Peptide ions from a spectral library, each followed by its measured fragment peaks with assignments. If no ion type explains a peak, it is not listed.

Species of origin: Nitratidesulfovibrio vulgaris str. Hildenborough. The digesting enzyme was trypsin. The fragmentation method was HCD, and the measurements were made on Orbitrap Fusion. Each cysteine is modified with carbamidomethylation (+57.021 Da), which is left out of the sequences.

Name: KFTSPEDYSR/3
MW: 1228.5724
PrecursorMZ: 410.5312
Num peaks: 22
102.06 258 immonium E
120.08 124 immonium F
136.08 378 immonium Y
158.09 217 y1-NH3
175.12 512 y1
199.11 120 internal PE-CO
227.10 73 internal PE
245.13 218 y2-NH3
251.10 245 internal YS
262.15 449 y2
276.17 41 b2
342.13 139 internal PED
374.67 114 y6-H2O++
377.22 41 b3
383.67 42 y6++
408.19 41 y3-NH3
425.22 912 y3
446.24 580 b4-H2O
464.25 493 b4
540.24 999 y4
651.28 504 y5-H2O
669.29 291 y5
Probability: 0.99

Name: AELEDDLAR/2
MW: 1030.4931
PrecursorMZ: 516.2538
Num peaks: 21
102.06 143 immonium E
173.09 678 a2
175.12 170 y1
201.09 620 b2
215.14 176 internal EL-CO
225.12 32 internal EL-H2O
243.14 105 internal EL
246.16 65 y2
314.17 76 b3
358.16 23 internal LED
359.24 235 y3
416.22 25 y7++
473.19 35 internal LEDD
474.27 229 y4
572.27 18 y5-NH3
589.30 599 y5
700.33 121 y6-H2O
718.34 763 y6
831.43 999 y7
942.46 65 y8-H2O
960.47 36 y8
Probability: 0.99

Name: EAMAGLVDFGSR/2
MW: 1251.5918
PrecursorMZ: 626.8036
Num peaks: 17
102.06 61 a1
104.05 264 immonium M
120.08 579 immonium F
173.09 100 a2
175.12 79 y1
201.09 449 b2
270.18 388 internal GLV
314.12 448 b3-H2O
332.13 247 b3
385.16 91 b4-H2O
442.18 211 b5-H2O
466.24 509 y4
581.27 401 y5
680.34 652 y6
793.42 113 y7
850.44 999 y8
921.48 737 y9
Probability: 0.99

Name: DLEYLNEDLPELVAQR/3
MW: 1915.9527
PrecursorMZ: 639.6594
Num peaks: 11
136.08 331 immonium Y
175.12 159 y1
201.12 509 a2
229.12 293 b2
358.16 265 b3
374.22 153 y3
406.74 162 y7++
473.29 399 y4
586.37 515 y5
715.41 107 y6
812.46 999 y7
Probability: 0.99

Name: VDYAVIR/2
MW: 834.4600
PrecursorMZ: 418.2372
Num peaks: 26
136.08 584 immonium Y
143.12 100 internal AV-CO
158.09 84 y1-NH3
171.11 43 internal AV
175.12 570 y1
185.17 53 internal VI-CO
187.11 289 a2
207.11 83 internal YA-CO
213.16 27 internal VI
215.10 185 b2
235.11 120 internal YA
251.10 72 internal DY-CO
271.18 163 y2-NH3
279.10 69 internal DY
288.20 98 y2
334.18 80 internal YAV
350.14 134 internal DYA
370.25 62 y3-NH3
378.17 20 b3
387.27 329 y3
449.21 56 b4
458.31 495 y4
604.35 28 y5-NH3
621.37 999 y5
718.39 50 y6-H2O
736.40 777 y6
Probability: 0.99